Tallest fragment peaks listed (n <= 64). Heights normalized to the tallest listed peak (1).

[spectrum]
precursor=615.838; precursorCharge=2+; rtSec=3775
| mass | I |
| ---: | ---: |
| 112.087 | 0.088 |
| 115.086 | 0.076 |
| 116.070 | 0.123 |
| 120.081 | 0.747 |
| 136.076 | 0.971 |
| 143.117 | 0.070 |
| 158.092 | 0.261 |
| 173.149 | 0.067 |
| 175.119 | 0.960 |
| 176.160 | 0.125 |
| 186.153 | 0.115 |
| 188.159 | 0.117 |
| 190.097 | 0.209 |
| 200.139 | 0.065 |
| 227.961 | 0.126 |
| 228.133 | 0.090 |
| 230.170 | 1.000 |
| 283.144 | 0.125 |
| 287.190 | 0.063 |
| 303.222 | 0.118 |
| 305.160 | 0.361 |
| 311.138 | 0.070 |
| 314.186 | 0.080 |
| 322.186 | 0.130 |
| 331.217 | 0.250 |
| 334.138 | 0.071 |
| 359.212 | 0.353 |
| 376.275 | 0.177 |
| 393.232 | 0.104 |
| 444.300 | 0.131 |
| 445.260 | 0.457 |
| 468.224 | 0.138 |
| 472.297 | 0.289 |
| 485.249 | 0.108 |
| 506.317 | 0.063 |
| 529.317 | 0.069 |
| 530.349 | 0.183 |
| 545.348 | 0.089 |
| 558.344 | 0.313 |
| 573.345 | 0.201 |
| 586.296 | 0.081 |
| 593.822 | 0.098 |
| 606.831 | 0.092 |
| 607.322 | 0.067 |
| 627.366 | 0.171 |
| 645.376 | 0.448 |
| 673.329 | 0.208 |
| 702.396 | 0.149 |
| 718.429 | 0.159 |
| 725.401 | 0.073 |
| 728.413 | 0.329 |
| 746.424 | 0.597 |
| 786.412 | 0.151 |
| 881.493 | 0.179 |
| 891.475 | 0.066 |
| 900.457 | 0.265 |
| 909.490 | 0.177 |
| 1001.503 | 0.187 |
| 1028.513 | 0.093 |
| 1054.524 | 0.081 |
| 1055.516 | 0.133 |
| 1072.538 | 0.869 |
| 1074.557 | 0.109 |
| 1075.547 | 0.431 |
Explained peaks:
- y1 +R, 175.119
- y2 +F, 322.186
- y3 +Y, 485.249
- y4 +T, 586.296
- y5 +S, 673.329
- y6 +L, 786.412
- y7 +N, 900.457
- b1 +[+229.1629]-T, 331.217
- b2 +N, 445.260
- b3 +L, 558.344
- b4 +S, 645.376
- b5 +T, 746.424
- b6 +Y, 909.490
- y1-NH3, 158.092
- y2-NH3, 305.160
- y3-NH3, 468.224
- b4-H2O, 627.366
- b5-H2O, 728.413
- b6-H2O, 891.475
- a1, 303.222
- a3, 530.349
- a5, 718.429
- a6, 881.493
- precursor-H2O++, 606.831
- precursor-NH3++, 607.322
- internal-NL-CO, 200.139
- internal-NL, 228.133
- internal-YF-CO, 283.144
- internal-YF, 311.138
- immonium R-NH3, 112.087
- immonium F, 120.081
- immonium Y, 136.076
- whole tag, 230.170
Sequence: [+229.1629]-TNLSTYFR - 0.99
Molecular formula: C53[13C]4H88N13[15N]O16 | Explained intensity: 66% | Cleavages seen: 7 of 7 | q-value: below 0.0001 | Order not shown by the fragments: none

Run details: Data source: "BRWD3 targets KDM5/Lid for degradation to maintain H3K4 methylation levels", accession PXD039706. Sample source (organism): Drosophila melanogaster. 18-24 h embryos lysed in NP40 buffer; anti-HA magnetic bead IP; methanol/chloroform precipitation, trypsin digestion, TMT10plex labelling, pooled; MudPIT (C18/SCX) nanoLC-MS/MS with data-dependent HCD on Orbitrap. Sample details: material: embryos; time: 18-24 h after egg laying; extract: anti-HA immunoprecipitation; mixed conditions: BRWD3-HA IP and Oregon-R control IP, 3 replicates each. The digesting enzyme was trypsin. For these measurements the instrument was Orbitrap Fusion and fragmentation was done by HCD.